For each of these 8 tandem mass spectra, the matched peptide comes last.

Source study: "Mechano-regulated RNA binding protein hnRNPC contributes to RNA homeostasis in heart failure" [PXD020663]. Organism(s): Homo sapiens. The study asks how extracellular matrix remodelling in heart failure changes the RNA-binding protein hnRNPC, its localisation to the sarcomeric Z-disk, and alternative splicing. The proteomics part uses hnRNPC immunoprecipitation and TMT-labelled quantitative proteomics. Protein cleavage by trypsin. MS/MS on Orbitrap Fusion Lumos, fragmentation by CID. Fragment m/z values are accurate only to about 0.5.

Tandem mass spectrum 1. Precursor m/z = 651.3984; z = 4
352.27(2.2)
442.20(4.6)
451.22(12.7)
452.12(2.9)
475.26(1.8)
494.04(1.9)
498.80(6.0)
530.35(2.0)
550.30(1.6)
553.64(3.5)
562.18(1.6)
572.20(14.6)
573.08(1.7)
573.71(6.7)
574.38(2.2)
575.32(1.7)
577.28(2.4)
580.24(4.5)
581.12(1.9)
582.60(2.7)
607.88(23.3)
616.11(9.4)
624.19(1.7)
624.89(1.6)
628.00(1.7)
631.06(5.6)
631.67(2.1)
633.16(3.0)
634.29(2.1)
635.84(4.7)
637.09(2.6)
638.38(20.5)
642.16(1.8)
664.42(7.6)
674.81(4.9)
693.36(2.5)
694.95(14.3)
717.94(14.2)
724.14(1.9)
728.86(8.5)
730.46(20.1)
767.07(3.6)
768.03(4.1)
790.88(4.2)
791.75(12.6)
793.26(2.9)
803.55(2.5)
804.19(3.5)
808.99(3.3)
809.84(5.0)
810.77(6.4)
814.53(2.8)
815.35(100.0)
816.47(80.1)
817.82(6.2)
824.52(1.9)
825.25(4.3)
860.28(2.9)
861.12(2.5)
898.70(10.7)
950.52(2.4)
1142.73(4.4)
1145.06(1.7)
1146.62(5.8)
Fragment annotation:
- y1+ +K[TMTpro], 451.22
- y4++ +FLK[TMTpro], 572.20
- y5++ +A, 607.88
- y7++ +EI, 728.86
- y11++, 950.52
- b2+ +[TMTpro]-RI, 574.38
- b7+, 1146.62
- b8++ +E, 638.38
- b9++ +I, 694.95
- b10++ +A, 730.46
- y1+ 13C, 452.12
Ranked matches:
* [TMTpro]-RIESLNEEIAFLK[TMTpro]K[TMTpro] - very high

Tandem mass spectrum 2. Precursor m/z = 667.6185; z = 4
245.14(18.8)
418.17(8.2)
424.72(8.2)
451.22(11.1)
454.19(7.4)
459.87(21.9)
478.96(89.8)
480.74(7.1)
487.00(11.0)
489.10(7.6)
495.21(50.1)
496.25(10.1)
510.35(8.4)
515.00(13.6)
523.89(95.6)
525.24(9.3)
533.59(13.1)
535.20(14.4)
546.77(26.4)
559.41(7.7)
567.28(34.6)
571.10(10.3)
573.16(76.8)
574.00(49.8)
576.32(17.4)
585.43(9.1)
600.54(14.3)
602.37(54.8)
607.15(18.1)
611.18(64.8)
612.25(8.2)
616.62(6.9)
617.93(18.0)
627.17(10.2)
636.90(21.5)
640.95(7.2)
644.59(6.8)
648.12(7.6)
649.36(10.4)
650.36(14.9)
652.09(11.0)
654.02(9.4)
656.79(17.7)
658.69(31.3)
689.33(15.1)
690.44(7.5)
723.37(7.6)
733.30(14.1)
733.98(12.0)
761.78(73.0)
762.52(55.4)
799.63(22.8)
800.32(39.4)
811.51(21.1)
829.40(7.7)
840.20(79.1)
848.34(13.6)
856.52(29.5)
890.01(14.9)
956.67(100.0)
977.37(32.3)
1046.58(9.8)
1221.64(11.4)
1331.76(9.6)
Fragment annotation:
- y8+, 956.67
- y8++, 478.96
- y9++ +I, 535.20
- y13++, 733.30
- y14++ +G, 761.78
- y15++ +V, 811.51
- y16++ +G, 840.20
- b1+ +[TMTpro]-I, 418.17
- b3+ +SA, 576.32
- b4+ +I, 689.33
- b6++ +ND, 459.87
- b8++ +AG, 523.89
- b11+ +VGE, 1331.76
- b14++ +PAV, 800.32
- b15++ +I, 856.52
- b3-NH3+, 559.41
- b8+ or y20++, 1046.58
- b4+ 13C, 690.44
Ranked matches:
* [TMTpro]-ISAINDAGVGEPAVIPDVEIVER - high

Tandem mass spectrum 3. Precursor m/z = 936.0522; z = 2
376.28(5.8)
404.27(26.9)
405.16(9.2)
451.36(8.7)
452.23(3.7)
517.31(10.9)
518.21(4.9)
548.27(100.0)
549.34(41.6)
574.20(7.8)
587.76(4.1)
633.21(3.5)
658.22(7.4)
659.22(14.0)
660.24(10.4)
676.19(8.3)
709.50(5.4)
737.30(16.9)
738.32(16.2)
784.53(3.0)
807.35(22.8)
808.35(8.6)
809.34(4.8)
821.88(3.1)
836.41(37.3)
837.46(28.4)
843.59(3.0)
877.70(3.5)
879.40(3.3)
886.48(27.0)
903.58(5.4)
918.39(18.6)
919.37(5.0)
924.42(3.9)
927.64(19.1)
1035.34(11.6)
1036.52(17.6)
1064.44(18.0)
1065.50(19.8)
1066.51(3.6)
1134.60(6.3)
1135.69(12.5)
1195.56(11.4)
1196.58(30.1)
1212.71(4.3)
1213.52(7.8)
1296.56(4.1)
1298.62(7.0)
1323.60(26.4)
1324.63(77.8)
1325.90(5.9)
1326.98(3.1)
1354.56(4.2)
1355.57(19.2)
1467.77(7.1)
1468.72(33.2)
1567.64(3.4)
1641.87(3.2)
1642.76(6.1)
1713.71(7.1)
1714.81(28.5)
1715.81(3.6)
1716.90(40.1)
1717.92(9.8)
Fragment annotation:
- y1+ +K[TMTpro], 451.36
- y2+ +P, 548.27
- y3+ +Q, 676.19
- y4+ +M, 807.35
- y6+ +VE, 1035.34
- y7+ +V, 1134.60
- y9+ +GY, 1354.56
- y10+ +L, 1467.77
- b1+ +[TMTpro]-V, 404.27
- b2+ +L, 517.31
- b3+ +G, 574.20
- b4+ +Y, 737.30
- b5+ +V, 836.41
- b7+ +VE, 1064.44
- b8+ +M, 1195.56
- b9+ +Q, 1323.60
- y3-H2O+, 658.22
- y3-NH3+, 659.22
- y5-H2O+, 918.39
- a1+, 376.28
- a7+, 1036.52
- b1+ 13C, 405.16
- y1+ 13C, 452.23
- y2+ 13C, 549.34
- y4+ 13C, 808.35
Ranked matches:
* [TMTpro]-VLGYVVEMQPK[TMTpro] - very high

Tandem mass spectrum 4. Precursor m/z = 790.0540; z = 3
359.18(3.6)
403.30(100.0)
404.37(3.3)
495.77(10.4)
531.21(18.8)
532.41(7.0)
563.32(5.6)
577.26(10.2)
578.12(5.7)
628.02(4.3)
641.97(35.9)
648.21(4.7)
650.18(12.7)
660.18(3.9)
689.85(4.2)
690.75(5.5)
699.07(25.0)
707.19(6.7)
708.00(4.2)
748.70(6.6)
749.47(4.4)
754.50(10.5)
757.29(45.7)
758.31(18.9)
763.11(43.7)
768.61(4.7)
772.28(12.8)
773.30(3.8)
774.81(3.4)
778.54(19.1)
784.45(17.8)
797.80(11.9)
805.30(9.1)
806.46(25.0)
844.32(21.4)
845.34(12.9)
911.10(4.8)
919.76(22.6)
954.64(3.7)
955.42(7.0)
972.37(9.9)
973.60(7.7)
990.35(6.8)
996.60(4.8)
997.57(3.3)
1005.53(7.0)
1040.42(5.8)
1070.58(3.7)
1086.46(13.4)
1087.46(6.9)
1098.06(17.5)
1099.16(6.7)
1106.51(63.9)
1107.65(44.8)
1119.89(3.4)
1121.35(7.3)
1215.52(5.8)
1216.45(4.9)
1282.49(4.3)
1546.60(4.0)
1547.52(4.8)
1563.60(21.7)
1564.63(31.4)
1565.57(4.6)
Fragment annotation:
- y3+ +SPR, 359.18
- y5+ +AT, 531.21
- y6+ +E, 660.18
- y7+ +P, 757.29
- y8+ +S, 844.32
- y9+ +Q, 972.37
- y10+ +N, 1086.46
- y11+ +E, 1215.52
- y14+ +GQY, 1563.60
- b5+, 805.30
- b5++, 403.30
- b7+ +GQ, 990.35
- b7++, 495.77
- b8++ +Y, 577.26
- b9+ +E, 1282.49
- b9++, 641.97
- b10++ +N, 699.07
- b11++ +Q, 763.11
- b12++ +S, 806.46
- b14++ +PE, 919.76
- b16++ +AT, 1005.53
- y14-NH3+, 1546.60
- b12-NH3++ or b12-H2O++, 797.80
- y7+ 13C, 758.31
- y10+ 13C, 1087.46
- y11+ 13C, 1216.45
Ranked matches:
* [TMTpro]-RAASDGQYENQSPEATSPR - very high

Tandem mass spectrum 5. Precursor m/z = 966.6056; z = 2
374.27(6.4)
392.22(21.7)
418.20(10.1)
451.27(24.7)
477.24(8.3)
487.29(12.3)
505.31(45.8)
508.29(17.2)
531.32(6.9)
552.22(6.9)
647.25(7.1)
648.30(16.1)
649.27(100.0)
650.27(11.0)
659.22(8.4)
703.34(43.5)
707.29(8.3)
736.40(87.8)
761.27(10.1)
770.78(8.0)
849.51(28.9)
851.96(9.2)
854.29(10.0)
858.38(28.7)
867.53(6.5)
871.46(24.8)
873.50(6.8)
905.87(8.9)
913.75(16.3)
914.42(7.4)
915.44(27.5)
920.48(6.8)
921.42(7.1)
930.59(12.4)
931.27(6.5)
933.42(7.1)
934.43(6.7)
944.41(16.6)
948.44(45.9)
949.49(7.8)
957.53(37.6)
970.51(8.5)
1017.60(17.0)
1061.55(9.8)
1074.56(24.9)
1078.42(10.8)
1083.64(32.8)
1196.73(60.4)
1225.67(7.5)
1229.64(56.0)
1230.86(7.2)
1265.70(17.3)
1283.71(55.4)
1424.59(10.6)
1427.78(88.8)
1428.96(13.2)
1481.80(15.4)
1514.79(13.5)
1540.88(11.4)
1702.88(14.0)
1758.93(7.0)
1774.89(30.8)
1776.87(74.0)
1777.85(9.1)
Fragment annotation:
- y1+ +K[TMTpro], 451.27
- y2+ +T, 552.22
- y3+ +P, 649.27
- y4+ +S, 736.40
- y5+ +L, 849.51
- y7+ +VL, 1061.55
- y7++, 531.32
- y9+ +PA, 1229.64
- y11+ +PT, 1427.78
- y12+ +L, 1540.88
- b1+ +[TMTpro]-S, 392.22
- b2+ +L, 505.31
- b4+ +PT, 703.34
- b6+ +PA, 871.46
- b7+ +V, 970.51
- b8+ +L, 1083.64
- b9+ +L, 1196.73
- b10+ +S, 1283.71
- b12+ +PT, 1481.80
- b2-H2O+, 487.29
- b10-H2O+, 1265.70
- a2+, 477.24
- prec-H2O++, 957.53
- y3+ 13C, 650.27
- y11+ 13C, 1428.96
Ranked matches:
* [TMTpro]-SLPTPAVLLSPTK[TMTpro] - very high

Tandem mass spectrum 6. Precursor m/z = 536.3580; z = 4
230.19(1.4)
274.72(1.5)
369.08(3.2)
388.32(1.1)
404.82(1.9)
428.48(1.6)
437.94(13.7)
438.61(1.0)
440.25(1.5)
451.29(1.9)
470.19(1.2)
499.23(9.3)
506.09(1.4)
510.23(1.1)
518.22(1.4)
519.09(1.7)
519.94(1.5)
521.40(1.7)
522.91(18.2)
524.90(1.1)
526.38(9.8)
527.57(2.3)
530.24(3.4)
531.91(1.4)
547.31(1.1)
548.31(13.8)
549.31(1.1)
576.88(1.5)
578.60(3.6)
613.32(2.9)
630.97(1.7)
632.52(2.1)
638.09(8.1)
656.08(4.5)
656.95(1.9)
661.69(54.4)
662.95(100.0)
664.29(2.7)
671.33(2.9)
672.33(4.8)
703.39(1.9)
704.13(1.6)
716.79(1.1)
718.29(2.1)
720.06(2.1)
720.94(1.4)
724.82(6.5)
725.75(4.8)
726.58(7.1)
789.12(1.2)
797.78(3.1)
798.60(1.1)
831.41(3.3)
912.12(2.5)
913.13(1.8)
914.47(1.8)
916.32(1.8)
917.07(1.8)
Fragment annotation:
- y2+ +PK[TMTpro], 548.31
- y5+ +PSV, 831.41
- y6++ +K[TMTpro], 632.52
- b4+++, 437.94
- b7-H2O+++, 526.38
- y2+ 13C, 549.31
Ranked matches:
* [TMTpro]-K[TMTpro]AAK[TMTpro]PSVPK[TMTpro] - high

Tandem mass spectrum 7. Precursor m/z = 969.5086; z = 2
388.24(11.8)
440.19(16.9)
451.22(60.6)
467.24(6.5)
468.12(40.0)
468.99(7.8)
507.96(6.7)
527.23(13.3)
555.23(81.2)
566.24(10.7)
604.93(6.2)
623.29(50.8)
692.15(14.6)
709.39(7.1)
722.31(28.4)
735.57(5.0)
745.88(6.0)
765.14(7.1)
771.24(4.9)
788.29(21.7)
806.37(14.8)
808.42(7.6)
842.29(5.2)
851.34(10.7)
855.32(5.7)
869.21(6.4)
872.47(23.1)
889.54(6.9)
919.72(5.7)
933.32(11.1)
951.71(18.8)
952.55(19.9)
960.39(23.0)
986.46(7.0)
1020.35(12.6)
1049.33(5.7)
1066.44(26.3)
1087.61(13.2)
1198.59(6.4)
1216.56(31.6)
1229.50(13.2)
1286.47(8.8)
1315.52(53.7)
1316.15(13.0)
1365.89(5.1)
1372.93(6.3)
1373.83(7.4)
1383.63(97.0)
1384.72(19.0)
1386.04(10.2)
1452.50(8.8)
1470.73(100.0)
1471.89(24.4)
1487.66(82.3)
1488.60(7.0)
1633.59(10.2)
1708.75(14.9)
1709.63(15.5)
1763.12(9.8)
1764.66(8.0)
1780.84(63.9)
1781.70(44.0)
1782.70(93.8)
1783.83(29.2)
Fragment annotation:
- y1+ +K[TMTpro], 451.22
- y2+ +D, 566.24
- y3+ +G, 623.29
- y4+ +V, 722.31
- y5+ +E, 851.34
- y6+ +T, 952.55
- y7+ +N, 1066.44
- y8+ +Y, 1229.50
- y9+ +G, 1286.47
- y10+ +P, 1383.63
- y11+ +S, 1470.73
- b1+ +[TMTpro]-Y, 468.12
- b2+ +S, 555.23
- b4+ +PG, 709.39
- b5+ +Y, 872.47
- b6+ +N, 986.46
- b7+ +T, 1087.61
- b8+ +E, 1216.56
- b9+ +V, 1315.52
- b11+ +GD, 1487.66
- y7-NH3+, 1049.33
- b5-NH3+, 855.32
- b8-H2O+, 1198.59
- a1+, 440.19
- a2+, 527.23
- y10++ or b4-NH3+, 692.15
- prec-H2O++, 960.39
- b1+ 13C, 468.99
- y10+ 13C, 1384.72
- y11+ 13C, 1471.89
- b11+ 13C, 1488.60
Ranked matches:
* [TMTpro]-YSPGYNTEVGDK[TMTpro] - very high

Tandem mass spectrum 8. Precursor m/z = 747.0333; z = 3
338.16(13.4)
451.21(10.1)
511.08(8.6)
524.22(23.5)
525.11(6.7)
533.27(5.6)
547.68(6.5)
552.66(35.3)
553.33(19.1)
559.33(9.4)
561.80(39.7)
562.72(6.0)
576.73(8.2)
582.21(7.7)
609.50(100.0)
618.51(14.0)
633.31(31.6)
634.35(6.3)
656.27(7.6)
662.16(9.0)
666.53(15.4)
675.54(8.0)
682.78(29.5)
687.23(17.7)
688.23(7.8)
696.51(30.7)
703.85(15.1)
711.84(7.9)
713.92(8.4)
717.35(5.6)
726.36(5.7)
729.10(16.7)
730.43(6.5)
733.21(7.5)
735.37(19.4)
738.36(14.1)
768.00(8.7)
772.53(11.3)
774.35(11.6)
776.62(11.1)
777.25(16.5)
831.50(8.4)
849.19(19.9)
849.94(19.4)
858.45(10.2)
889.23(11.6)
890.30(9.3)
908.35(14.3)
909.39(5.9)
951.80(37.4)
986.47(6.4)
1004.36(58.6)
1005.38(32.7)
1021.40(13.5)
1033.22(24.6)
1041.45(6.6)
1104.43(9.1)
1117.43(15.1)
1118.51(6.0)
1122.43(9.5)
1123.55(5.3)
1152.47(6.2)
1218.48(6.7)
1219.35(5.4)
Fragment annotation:
- y2+ +YR, 338.16
- y3+ +W, 524.22
- y4+ +Y, 687.23
- y5+ +S, 774.35
- y6+ +D, 889.23
- y7+ +D, 1004.36
- y8+ +I, 1117.43
- y8++, 559.33
- y9+ +T, 1218.48
- y10++ +L, 666.53
- y12++ +PD, 772.53
- b2+ +[TMTpro]-VE, 533.27
- b3+ +Y, 696.51
- b5+ +PD, 908.35
- b6+ +L, 1021.40
- b7+ +T, 1122.43
- b7++, 561.80
- b8++ +I, 618.51
- b12++, 858.45
- b13++ +W, 951.80
- b14++ +Y, 1033.22
- b7-H2O++, 552.66
- b11-H2O++, 768.00
- b8-H2O++ or y9++, 609.50
- y3+ 13C, 525.11
- y4+ 13C, 688.23
- y7+ 13C, 1005.38
- y8+ 13C, 1118.51
- b7+ 13C, 1123.55
- y9+ 13C, 1219.35
Ranked matches:
* [TMTpro]-VEYPDLTIDDSYWYR - very high